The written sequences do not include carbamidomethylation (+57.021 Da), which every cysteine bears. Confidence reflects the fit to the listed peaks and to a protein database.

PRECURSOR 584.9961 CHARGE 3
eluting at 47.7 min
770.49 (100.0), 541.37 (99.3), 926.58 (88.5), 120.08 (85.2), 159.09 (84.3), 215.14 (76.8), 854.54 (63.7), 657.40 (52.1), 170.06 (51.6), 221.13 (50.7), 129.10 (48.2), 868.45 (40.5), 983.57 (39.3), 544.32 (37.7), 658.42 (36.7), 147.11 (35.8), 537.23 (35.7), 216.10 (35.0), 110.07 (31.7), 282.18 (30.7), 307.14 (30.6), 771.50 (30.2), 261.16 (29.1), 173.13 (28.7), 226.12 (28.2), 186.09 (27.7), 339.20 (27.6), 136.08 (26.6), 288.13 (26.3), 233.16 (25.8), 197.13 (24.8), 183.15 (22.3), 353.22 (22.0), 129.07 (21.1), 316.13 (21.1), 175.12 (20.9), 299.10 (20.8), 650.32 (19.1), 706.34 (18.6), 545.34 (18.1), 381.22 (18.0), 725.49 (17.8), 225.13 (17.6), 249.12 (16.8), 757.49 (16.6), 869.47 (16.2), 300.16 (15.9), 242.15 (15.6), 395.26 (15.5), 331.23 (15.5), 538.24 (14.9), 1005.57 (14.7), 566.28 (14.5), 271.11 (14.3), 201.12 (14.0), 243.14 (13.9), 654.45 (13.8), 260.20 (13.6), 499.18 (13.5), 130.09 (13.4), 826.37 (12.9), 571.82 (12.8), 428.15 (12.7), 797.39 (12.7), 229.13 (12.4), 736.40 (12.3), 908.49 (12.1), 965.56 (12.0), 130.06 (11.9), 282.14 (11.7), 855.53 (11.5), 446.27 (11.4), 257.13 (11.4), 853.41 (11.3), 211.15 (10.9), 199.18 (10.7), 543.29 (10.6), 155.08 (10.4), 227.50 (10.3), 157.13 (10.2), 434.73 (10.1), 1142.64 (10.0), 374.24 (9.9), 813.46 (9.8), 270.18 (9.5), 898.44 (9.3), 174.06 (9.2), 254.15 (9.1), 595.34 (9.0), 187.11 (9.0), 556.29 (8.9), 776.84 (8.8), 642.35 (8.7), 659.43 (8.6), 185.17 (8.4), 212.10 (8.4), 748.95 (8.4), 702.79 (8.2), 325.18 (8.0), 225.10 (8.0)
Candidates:
  GAGALLQHGLVNFTLNK, fairly confident, 90%
Mods: none | Chemical formula: C79H129N23O22 | Calculated mass: 1751.9683 Da | Precursor mass error: -1.0 ppm | Matched intensity: 16% | Bond coverage: 9 of 16 | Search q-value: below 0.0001 | Protein match: Serine--tRNA ligase, mitochondrial (SARS2, Q9N0F3) | Residues: 233-249 | Measured neutral mass: 1751.966 Da | Residues the ladder does not order: G1-A2, L5-Q7, G9-V11, N12-T14
Explained peaks: imm(H) = 110.07 | imm(F) = 120.08 | b2 = 129.07 | y1-H2O = 129.10 | y1-NH3 = 130.09 | y1 = 147.11 | b3 = 186.09 | a4 = 229.13 | b4 = 257.13 | y2 = 261.16 | y3 = 374.24 | y10++ = 571.82 | y6 = 736.40 | y13++ = 748.95 | y9 = 1005.57 | y10 = 1142.64
Probable co-eluting peptide: WEEAIPLALK, 2+, precursor 585.33. Ions: y2 = 260.20 | b2 = 316.13 | y3 = 331.23 | y5 = 541.37 | y6 = 654.45 | y7 = 725.49 | y8 = 854.54 | y9 = 983.57

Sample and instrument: organism=Bos taurus. The sample: strain: Holstein; material: rumen epithelium. Enzymatic digestion was performed using trypsin. Spectra were recorded on Q Exactive HF using HCD fragmentation.